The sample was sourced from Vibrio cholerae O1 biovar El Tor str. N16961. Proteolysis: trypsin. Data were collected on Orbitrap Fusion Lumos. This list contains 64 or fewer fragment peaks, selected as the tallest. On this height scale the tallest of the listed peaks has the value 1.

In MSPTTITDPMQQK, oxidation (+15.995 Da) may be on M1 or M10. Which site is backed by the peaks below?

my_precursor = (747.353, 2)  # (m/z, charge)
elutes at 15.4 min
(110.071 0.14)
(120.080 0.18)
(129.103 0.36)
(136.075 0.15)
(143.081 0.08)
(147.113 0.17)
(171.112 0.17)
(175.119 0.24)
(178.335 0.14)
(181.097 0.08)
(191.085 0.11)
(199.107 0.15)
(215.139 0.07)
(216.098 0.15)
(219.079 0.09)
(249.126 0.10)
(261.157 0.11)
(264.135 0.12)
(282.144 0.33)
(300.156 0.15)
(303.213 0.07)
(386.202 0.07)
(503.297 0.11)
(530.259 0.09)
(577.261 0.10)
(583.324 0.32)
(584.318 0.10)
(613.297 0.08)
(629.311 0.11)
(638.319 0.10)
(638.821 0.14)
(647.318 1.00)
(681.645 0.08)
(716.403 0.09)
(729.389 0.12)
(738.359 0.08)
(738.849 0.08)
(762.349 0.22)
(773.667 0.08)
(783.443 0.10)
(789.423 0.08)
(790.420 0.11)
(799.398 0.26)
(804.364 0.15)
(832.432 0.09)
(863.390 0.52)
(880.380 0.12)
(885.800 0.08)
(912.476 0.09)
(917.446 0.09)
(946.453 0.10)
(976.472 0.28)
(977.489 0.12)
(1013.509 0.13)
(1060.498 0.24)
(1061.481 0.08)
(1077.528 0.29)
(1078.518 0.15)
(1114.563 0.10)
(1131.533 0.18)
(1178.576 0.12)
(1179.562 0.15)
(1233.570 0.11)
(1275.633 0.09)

site: M10 | peptide: MSPTTITDPM[Oxidation]QQK. Modification at M10 explains y6 at 762.349, y8 at 976.472 and y9 at 1077.528; modification at M1 does not.

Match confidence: 0.99
Matched peaks:
| m/z | ion |
|---|---|
| 147.113 | y1 |
| 647.318 | y5 |
| 762.349 | y6 |
| 863.390 | y7 |
| 976.472 | y8 |
| 1077.528 | y9 |
| 1178.576 | y10 |
| 1275.633 | y11 |
| 638.319 | y11^2+ |
| 219.079 | b2 |
| 129.103 | y1-H2O |
| 386.202 | y3-NH3 |
| 583.324 | y5-CH4SO |
| 799.398 | y7-CH4SO |
| 912.476 | y8-CH4SO |
| 1060.498 | y9-NH3 |
| 530.259 | y9-H2O^2+ |
| 629.311 | y11-H2O^2+ |
| 613.297 | b6-H2O |
| 191.085 | a2 |
| 738.359 | precursor-H2O^2+ |
| 738.849 | precursor-NH3^2+ |
| 282.144 | internal PTT-H2O |
| 300.156 | internal PTT |
| 638.821 | y11^2+ iso1 |